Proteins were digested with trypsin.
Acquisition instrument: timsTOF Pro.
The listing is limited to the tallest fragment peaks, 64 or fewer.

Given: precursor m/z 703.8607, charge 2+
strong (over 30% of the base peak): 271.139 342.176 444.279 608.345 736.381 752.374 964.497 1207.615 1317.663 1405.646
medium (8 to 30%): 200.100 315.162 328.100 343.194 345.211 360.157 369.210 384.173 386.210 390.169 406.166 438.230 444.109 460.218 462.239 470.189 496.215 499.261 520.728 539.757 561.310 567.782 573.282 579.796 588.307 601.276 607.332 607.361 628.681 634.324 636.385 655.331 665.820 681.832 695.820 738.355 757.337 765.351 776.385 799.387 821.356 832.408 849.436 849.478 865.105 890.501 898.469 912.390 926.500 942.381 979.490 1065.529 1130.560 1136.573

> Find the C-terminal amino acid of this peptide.
K, that is, lysine.

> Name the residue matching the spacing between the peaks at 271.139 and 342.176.
For a gap of 71.037, the match is alanine (A), with residue mass 71.037.

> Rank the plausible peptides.
AQAATDLEYPVTK [99%]

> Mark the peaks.
444.28 y4, 1317.66 y12-H2O, 271.14 b3, 1207.62 y11, 736.38 y6, 342.18 b4, 964.50 y8, 607.33 y5, 1136.57 y10, 1065.53 y9, 849.48 y7, 200.10 b2

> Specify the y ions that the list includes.
y4, y5, y6, y7, y8, y9, y10 and y11.

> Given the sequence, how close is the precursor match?
theoretical_mz=703.8617; error=-1.5 ppm.